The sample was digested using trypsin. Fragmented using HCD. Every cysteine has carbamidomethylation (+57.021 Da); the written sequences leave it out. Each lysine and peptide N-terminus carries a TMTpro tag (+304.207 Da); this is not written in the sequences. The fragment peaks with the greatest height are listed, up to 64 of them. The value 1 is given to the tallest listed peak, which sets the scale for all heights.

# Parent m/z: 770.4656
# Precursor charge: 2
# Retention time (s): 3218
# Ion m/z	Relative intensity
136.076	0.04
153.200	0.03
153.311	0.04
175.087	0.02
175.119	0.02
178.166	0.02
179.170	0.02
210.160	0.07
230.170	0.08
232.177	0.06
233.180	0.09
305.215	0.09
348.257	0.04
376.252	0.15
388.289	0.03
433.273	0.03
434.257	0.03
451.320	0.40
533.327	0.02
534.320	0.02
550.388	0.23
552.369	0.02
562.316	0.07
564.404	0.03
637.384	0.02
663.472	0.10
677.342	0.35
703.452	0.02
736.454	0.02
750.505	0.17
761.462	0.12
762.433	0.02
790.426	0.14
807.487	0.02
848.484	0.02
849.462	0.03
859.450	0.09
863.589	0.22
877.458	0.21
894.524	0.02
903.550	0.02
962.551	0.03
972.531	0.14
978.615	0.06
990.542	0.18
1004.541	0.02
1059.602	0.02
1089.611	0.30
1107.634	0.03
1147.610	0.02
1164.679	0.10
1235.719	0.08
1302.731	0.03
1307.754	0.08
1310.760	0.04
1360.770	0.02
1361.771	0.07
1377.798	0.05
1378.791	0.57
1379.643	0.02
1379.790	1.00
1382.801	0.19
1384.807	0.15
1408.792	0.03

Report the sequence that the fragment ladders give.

Since the precursor at m/z 770.4656 has charge 2+, its neutral mass is 1538.917 Da.

y series (read from the C-terminus; start 19.018, water plus a proton):
y1 451.320: +432.302 = K(+304.21)
y2 550.388: +99.068 = V
y3 663.472: +113.084 = L/I
y4 750.505: +87.033 = S
y5 863.589: +113.084 = L/I
y6 978.615: +115.026 = D
y? 1164.679: +186.064 = a gap that fits W, or A + D, or E + G (order open)
Final y -> MH+: 375.24 = A with the terminal +304.21

b fragments, read from the N-terminus, starting with one proton (1.007):
b1 376.252: +375.245 = A with the terminal +304.21
b2 433.273: +57.021 = G
b3 562.316: +129.043 = E
b4 677.342: +115.026 = D
b5 790.426: +113.084 = L/I
b6 877.458: +87.032 = S
b7 990.542: +113.084 = L/I
b8 1089.611: +99.069 = V
From the final b ion to the whole peptide (MH+ minus water): 432.30 = K(+304.21)

The peptide comes out as AGEDLSIVK, calculated mass 1538.917 Da. Caveat: nothing in these steps tells L from I.

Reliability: firm
Ions assigned: {"305.22": "tag ion", "348.26": "a_1", "376.25": "b_1", "433.27": "b_2", "451.32": "y_1", "534.32": "a_3", "550.39": "y_2", "562.32": "b_3", "663.47": "y_3", "677.34": "b_4", "750.51": "y_4", "761.46": "parent-H2O^2", "762.43": "a_5", "790.43": "b_5", "849.46": "a_6", "859.45": "b_6-H2O", "863.59": "y_5", "877.46": "b_6", "962.55": "a_7", "972.53": "b_7-H2O", "978.62": "y_6", "990.54": "b_7", "1089.61": "b_8", "1164.68": "y_8"}